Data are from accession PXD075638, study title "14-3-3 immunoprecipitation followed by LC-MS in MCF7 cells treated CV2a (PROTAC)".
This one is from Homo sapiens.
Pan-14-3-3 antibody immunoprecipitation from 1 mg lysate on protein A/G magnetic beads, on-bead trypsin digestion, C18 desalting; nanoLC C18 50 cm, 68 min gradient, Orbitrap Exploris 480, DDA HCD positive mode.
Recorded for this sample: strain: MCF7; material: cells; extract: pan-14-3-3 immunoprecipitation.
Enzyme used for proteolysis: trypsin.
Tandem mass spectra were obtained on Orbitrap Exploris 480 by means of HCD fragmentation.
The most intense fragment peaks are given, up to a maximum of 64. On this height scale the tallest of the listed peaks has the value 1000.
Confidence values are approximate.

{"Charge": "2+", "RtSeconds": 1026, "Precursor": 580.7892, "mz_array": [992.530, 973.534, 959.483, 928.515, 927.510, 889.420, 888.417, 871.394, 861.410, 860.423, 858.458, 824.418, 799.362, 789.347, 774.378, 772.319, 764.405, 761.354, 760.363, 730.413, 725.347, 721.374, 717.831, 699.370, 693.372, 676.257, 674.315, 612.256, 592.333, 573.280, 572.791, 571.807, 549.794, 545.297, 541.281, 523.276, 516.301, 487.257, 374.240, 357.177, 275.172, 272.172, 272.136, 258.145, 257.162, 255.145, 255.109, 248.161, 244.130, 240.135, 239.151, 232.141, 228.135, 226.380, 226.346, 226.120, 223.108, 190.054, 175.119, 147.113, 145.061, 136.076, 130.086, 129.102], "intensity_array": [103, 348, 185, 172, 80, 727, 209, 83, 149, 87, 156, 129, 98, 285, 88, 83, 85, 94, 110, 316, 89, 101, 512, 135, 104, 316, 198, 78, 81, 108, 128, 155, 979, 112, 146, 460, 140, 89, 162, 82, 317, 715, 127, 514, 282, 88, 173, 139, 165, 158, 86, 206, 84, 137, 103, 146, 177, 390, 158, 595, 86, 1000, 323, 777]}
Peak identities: 175.119 [y1 +R], 272.172 [y2 +P], 523.276 [y8++], 272.136 [b2 +DR], 760.363 [b6], 255.145 [y2-NH3], 774.378 [y6-H2O], 255.109 [b2-NH3], 871.394 [b7-H2O], 136.076 [Imm-Y]
Proposed sequence: DRPYVEEPR
Assignment confidence: 0.98
Elemental formula: C50H77N15O17; Monoisotopic mass: 1159.5622 Da; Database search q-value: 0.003; Source protein: Disks large homolog 5 (DLG5, Q8TDM6); Residues: 1341-1349; Organism: Homo sapiens; Observed mass: 1159.564 Da; Stretches of unproven order: P3-E6